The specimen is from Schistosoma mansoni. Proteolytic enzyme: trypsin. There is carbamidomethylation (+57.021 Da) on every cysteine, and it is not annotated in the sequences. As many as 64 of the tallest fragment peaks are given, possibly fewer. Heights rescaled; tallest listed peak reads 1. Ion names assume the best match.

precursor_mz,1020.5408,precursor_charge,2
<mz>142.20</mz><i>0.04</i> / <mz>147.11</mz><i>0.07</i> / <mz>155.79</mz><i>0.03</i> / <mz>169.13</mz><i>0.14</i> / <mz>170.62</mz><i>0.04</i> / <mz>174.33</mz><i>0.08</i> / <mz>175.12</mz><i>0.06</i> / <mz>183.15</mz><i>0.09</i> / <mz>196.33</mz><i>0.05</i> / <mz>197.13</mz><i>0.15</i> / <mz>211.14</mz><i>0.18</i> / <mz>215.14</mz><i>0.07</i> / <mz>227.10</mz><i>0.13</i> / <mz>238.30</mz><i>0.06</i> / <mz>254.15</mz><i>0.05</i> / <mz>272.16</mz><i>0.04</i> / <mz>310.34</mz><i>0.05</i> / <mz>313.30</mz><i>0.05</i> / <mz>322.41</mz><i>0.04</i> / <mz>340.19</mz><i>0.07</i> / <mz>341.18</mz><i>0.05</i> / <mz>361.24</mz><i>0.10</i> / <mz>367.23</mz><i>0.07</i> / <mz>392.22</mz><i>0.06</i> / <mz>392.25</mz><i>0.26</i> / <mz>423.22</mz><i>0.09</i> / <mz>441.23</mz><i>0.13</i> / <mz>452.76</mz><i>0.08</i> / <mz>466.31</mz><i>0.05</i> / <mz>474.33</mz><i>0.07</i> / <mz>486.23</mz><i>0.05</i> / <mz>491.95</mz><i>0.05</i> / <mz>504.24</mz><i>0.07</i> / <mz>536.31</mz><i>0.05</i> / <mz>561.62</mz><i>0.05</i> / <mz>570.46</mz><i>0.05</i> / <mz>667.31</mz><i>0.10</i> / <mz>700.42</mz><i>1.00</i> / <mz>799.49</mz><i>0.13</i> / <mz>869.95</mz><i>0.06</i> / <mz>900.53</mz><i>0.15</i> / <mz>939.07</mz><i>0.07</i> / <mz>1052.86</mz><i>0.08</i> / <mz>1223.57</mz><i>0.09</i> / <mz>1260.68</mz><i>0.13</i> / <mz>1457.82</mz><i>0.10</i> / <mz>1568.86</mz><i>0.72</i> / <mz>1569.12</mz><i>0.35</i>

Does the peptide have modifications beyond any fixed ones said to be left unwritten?
Negative.

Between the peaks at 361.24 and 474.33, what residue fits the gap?
The separation is 113.09, consistent with leucine or isoleucine (L/I) at residue mass 113.08.

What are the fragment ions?
y1 (147.11), a2 (183.15), b2 (211.14), int(PVG) (254.15), int(PEI) (340.19), int(PVGS) (341.18), y3 (361.24), b4 (367.23), int(PEIT) (441.23), y4 (474.33), int(PVGSY) (504.24), int(PVGSYY) (667.31), y6 (700.42), y7 (799.49), y8 (900.53), b11-18 (1223.57), y11 (1260.68)

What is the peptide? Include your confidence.
- IPVGSYYSCLTVPEITLK | 0.99

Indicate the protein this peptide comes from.
Lysosome-associated membrane glycoprotein 1 (A0A5K4EUX3), residues 316 to 333; it is shared, with other genes numbering 1.

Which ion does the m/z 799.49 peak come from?
The peak at m/z 799.49 is y7: the last 7 residues (VPEITLK), charge 1+.

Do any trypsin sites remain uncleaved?
None.